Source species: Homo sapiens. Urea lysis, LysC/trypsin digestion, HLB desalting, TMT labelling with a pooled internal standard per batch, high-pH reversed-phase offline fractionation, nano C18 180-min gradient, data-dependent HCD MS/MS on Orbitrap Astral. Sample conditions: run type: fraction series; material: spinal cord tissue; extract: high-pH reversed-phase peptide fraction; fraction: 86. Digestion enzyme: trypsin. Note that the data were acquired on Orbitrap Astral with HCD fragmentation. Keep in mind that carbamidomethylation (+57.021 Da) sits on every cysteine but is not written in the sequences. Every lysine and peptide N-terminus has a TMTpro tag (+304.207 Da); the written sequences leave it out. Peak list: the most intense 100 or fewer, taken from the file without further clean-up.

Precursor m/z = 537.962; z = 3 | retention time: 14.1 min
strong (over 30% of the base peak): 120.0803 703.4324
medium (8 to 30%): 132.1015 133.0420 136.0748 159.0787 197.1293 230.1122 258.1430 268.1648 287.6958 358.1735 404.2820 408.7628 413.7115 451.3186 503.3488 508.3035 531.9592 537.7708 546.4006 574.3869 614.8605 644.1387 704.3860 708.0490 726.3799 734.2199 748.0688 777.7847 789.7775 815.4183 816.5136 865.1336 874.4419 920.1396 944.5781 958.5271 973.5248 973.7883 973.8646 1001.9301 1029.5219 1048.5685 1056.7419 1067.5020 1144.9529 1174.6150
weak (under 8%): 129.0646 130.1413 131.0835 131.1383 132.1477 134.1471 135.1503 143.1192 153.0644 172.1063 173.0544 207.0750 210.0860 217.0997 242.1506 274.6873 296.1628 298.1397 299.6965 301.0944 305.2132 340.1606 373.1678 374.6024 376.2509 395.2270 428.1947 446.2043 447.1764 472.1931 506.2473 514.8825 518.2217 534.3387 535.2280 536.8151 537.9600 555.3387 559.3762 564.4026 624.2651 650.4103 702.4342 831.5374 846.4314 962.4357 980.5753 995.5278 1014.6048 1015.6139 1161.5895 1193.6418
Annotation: 404.2820: b1 +V, 503.3488: b2 +V, 574.3869: b3 +A, 703.4324: b4 +E, 816.5136: b5 +L, 944.5781: b6 +Q, 1015.6139: b7 +A, 546.4006: a3, 531.9592: prec-18^3, 537.9600: prec^3, 230.1122: internal AGT, 358.1735: internal QAGT, 120.0803: Imm-F, 133.0420: Imm-C(cam), 305.2132: intact tag, 130.1413: reporter, 131.1383: reporter, 132.1477: reporter, 134.1471: reporter, 135.1503: reporter
Peptide call: VVAELQAGTCFI (very strong, 99%)
Elemental formula: C66[13C]7H119N15[15N]2O21S; Theoretical neutral mass: 1610.8663 Da; Bond coverage: 7 of 11; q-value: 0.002; Species: Homo sapiens; Precursor neutral mass: 1610.864 Da; Peptide ends: one end was not made by the enzyme